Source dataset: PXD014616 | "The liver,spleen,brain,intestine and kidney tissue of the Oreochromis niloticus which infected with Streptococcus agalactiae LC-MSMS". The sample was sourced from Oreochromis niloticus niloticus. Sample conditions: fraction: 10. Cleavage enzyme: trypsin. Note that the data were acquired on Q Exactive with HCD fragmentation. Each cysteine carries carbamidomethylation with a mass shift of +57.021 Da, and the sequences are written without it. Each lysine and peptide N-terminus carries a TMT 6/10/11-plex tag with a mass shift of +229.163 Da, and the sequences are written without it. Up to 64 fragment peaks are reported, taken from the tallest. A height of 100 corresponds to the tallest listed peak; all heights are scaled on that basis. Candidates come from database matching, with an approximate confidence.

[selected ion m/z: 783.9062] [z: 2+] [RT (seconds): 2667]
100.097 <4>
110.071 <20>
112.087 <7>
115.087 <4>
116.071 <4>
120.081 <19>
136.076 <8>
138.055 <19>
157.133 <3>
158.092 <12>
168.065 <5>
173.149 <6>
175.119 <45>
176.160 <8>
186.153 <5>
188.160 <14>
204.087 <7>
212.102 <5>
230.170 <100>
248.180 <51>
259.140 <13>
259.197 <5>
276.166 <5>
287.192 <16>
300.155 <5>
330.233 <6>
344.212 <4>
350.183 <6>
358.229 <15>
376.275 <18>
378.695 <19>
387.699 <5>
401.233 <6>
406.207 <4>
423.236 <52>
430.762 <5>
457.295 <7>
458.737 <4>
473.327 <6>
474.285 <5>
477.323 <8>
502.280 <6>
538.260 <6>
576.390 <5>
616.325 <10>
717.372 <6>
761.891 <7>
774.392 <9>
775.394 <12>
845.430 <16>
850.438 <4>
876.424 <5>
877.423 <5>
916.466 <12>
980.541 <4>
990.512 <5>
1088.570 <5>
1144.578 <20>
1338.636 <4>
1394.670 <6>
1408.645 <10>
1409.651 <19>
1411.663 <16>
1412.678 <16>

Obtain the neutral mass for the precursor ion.
By the relation M = (m/z − 1.00728) × 2, M is 1565.798 Da.

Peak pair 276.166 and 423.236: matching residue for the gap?
Difference 147.070, in line with phenylalanine (F) (residue mass 147.068).

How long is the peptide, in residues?
14 residues.

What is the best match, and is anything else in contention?
GGGTNTGAALDFTR
Reliability: 99%

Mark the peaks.
175.119 y1 +R, 276.166 y2 +T, 423.236 y3 +F, 538.260 y4 +D, 850.438 y8, 287.192 b1 +G, 344.212 b2 +G, 401.233 b3 +G, 502.280 b4 +T, 616.325 b5 +N, 717.372 b6 +T, 774.392 b7 +G, 845.430 b8 +A, 916.466 b9 +A, 1144.578 b11 +LD, 158.092 y1-NH3, 259.140 y2-NH3, 406.207 y3-NH3, 259.197 a1, 474.285 a4, 775.394 precursor-NH3(2+), 300.155 ALD internal, 112.087 R-NH3 immonium, 120.081 F immonium, 230.170 intact tag

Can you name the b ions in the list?
b1, b2, b3, b4, b5, b6, b7, b8, b9 and b11.

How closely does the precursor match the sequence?
From the calculated m/z, 783.9073, an error of -1.4 ppm follows.